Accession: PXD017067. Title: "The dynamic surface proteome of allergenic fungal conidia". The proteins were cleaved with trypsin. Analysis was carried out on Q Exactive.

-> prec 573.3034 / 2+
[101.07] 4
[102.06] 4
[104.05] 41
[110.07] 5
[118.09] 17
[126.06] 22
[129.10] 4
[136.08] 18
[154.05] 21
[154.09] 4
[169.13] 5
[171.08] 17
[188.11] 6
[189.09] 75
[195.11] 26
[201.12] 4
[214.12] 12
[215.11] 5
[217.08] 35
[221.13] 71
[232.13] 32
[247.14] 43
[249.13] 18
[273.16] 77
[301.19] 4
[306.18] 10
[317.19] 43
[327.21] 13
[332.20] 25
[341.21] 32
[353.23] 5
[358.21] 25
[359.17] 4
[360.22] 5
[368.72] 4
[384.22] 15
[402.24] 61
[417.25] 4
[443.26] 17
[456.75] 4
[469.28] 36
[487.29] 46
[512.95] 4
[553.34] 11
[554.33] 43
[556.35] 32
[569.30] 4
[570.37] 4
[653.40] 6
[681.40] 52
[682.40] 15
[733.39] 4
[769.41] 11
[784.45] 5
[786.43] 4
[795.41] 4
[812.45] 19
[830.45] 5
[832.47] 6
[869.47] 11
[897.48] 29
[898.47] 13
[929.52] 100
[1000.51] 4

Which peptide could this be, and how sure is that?
- SEPVRLSQMV (99%)

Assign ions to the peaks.
y_1 = 118.09; y_2 = 249.13; y_6 = 733.39; y_7 = 832.47; y_8 = 929.52; b_2 = 217.08; b_5 = 569.30; b_7 = 769.41; b_8 = 897.48; y_3-H2O = 359.17; y_8-NH3²⁺ = 456.75; a_2 = 189.09; PVR internal = 353.23; PVRLS internal = 553.34; PVRLSQ internal = 681.40; imm. Q = 101.07; imm. E = 102.06; imm. M = 104.05